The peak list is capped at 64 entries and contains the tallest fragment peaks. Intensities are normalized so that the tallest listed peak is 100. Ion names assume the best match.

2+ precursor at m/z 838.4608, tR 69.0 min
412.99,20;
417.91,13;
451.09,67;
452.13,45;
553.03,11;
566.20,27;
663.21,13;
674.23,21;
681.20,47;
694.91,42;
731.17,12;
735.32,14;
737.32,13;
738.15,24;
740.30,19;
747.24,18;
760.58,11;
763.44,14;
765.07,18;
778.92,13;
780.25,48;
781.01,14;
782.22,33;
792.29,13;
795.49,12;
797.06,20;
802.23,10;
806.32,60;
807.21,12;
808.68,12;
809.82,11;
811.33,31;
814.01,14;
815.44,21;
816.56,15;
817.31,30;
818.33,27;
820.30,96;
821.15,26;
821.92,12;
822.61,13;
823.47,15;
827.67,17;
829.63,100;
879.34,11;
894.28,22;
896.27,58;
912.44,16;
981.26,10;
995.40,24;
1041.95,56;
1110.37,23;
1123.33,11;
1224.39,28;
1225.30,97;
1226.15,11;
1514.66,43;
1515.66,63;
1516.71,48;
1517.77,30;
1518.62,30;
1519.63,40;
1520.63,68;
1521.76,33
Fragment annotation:
| m/z | ion |
|---|---|
| 451.09 | y(1) +K[TMTpro] |
| 566.20 | y(2) +D |
| 782.22 | y(4) +SE |
| 896.27 | y(5) +N |
| 995.40 | y(6) +V |
| 1123.33 | y(7) +Q |
| 1224.39 | y(8) +T |
| 681.20 | b(3) +[TMTpro]-FTQ |
| 780.25 | b(4) +V |
| 894.28 | b(5) +N |
| 981.26 | b(6) +S |
| 1110.37 | b(7) +E |
| 1225.30 | b(8) +D |
| 663.21 | b(3)-H2O |
| 553.03 | b(2) or y(7)-H2O²⁺ |
| 829.63 | precursor-H2O²⁺ |
| 1226.15 | b(8) iso1 |
Ranking:
1) [TMTpro]-FTQVNSEDK[TMTpro], probability 0.99
Chemical formula: C61[13C]14H120N14[15N]4O24 | Mass error: -0.2 ppm | Explained intensity: 34% | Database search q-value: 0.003 | Protein match: Large ribosomal subunit protein eL8 (RPL7A, P62424) | Location: 204-212 | Organism: Homo sapiens | Precursor neutral mass: 1674.907 Da | Termini: one end was not made by the enzyme | Stretches of unproven order: none

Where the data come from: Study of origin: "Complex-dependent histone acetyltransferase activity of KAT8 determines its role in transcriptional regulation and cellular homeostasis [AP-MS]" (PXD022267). Derived from Homo sapiens. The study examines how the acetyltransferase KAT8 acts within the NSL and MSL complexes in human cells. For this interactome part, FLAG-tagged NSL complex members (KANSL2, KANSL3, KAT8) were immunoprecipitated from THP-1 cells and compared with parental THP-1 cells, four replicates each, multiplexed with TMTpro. Experimental condition: strain: THP-1; material: cells, anti-FLAG immunoprecipitate; treatment: anti-FLAG pull-down; mixed bait: parental, FLAG-KANSL2, FLAG-KANSL3, FLAG-KAT8. The protease used was trypsin. Instrument used: Orbitrap Fusion Lumos. Fragmentation used: CID. The fragment scans are low resolution (about ±0.5 m/z).